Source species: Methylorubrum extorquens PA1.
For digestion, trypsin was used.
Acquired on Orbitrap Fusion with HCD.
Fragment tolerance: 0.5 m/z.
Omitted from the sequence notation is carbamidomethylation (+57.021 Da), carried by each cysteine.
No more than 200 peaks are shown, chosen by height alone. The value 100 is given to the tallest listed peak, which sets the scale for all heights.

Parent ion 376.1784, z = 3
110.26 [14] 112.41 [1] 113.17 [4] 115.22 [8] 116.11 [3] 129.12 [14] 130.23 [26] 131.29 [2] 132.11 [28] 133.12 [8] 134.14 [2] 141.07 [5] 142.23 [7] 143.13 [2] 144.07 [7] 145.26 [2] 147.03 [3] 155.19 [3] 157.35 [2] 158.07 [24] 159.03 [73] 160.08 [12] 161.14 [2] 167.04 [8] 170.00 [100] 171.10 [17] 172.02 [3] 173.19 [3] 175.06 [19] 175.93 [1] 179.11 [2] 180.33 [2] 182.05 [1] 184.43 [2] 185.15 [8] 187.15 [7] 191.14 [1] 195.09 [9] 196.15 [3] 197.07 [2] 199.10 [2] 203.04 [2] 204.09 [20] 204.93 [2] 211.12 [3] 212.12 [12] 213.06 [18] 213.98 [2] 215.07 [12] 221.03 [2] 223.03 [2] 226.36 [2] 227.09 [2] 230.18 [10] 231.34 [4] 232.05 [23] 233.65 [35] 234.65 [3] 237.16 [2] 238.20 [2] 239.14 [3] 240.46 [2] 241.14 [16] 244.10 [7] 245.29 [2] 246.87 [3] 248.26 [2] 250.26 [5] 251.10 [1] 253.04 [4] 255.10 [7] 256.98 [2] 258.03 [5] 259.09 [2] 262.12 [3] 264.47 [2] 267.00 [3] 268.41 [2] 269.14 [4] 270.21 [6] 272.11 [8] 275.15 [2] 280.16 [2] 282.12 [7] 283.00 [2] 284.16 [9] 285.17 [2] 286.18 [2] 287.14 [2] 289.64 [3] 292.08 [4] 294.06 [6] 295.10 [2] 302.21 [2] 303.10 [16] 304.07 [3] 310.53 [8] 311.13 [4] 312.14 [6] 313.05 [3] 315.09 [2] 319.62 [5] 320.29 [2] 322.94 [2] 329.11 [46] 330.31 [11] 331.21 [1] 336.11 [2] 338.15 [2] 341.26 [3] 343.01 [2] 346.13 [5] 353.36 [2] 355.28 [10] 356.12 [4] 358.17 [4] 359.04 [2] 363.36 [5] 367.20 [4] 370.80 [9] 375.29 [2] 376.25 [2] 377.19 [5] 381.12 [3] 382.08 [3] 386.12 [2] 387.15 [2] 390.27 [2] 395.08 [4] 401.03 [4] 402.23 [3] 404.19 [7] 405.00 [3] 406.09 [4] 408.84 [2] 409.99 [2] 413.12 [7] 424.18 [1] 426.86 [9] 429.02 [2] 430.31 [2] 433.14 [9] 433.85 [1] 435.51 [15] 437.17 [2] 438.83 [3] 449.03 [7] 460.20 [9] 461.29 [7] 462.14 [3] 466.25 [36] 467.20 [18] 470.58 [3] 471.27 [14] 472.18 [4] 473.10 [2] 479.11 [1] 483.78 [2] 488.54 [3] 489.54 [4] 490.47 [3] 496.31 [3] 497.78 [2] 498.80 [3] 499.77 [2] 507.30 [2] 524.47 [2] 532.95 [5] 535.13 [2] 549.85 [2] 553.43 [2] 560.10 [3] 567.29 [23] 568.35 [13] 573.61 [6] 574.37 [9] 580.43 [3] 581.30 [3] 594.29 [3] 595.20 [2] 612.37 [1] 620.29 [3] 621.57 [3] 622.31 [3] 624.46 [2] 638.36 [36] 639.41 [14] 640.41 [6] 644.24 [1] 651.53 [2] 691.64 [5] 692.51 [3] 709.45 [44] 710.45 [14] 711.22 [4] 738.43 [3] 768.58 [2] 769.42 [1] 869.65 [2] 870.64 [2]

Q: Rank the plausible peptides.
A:
  WACAATHGPR, probability 99%

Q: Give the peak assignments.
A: 159.03 is imm(W) | 329.11 is y3 | 709.45 is y7 | 466.25 is y4 | 638.36 is y6 | 233.65 is y4++ | 158.07 is y1-NH3 | 567.29 is y5 | 175.06 is y1 | 435.51 is y8++ | 639.41 is y6 isotope | 710.45 is y7 isotope | 355.28 is y7++ | 230.18 is a2 | 284.16 is y5++ | 258.03 is b2